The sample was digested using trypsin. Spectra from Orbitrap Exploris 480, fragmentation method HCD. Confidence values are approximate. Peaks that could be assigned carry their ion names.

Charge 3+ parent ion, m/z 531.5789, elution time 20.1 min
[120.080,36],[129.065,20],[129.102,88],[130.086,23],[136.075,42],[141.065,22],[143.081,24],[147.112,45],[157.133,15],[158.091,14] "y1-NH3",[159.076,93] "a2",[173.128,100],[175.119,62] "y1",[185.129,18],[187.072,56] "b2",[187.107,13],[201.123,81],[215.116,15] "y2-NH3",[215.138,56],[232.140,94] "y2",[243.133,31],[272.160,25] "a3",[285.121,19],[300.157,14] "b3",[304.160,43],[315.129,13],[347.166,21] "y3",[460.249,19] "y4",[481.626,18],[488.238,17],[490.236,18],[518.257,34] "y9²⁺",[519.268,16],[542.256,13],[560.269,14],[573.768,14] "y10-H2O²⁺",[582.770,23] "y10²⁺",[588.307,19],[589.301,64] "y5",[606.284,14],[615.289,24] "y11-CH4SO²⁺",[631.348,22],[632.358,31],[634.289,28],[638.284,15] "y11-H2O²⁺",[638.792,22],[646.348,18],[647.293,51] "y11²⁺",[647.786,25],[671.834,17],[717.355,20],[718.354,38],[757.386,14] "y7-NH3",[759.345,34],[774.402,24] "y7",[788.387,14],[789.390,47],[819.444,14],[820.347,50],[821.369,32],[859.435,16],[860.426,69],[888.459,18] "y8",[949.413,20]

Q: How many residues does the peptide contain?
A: Number of residues: 14.

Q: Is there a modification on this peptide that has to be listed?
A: Affirmative: oxidation on M6.

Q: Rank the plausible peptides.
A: DAIEEM[Oxidation]NGKELDGR - very strong, 99%

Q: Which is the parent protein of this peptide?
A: Glycine-rich RNA-binding protein 8 (RBG8, Q03251), residues 62 to 75 (other genes whose proteins hold it: 3).

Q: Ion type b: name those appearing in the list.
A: b2 and b3.

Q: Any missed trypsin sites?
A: The peptide has 1, after K9.